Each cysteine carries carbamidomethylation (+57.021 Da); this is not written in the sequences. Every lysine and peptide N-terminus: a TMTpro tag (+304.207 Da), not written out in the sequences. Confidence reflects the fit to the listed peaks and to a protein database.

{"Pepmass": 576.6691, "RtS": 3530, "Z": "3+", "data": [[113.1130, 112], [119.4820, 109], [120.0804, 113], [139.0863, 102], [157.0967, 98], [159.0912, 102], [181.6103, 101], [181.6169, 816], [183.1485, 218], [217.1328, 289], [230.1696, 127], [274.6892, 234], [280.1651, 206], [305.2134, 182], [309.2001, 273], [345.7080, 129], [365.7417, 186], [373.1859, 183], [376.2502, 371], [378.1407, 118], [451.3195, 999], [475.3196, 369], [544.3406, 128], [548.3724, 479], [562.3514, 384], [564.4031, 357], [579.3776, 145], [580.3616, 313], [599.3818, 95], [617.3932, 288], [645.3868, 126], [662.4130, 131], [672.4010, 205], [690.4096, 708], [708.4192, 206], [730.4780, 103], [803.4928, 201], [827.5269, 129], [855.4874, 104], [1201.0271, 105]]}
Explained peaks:
y1 451.32
y2 548.37
y2^2 274.69
b1 376.25
b2 475.32
b3 562.35
b4 690.41
b5 803.49
y3-H3PO4 617.39
y3-H3PO4^2 309.20
y4-H3PO4 730.48
y4-H3PO4^2 365.74
y5-H3PO4 827.53
b3-H2O 544.34
b4-H2O 672.40
a4 662.41
internal PLS(+79.97) 378.14
cleaved tag 305.21
Proposed sequence: AVSQLPLS(+79.97)PK
Probability correct: 99%
Next best: n/a
Modifications: phosphorylation on S8 | Theoretical neutral mass: 1726.9880 Da | Precursor mass error: -1.4 ppm | Explained intensity: 57% | Bonds covered: 7 of 9 | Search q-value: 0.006 | Neutral mass: 1726.985 Da | Specificity: one end was not made by the enzyme | Order not fixed by the main ion series: P6-S8

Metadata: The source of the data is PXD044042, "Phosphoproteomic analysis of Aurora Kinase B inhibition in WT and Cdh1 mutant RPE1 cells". This sample is of Homo sapiens origin. The peptides result from digestion with trypsin. The fragmentation method was HCD, and the measurements were made on Orbitrap Eclipse.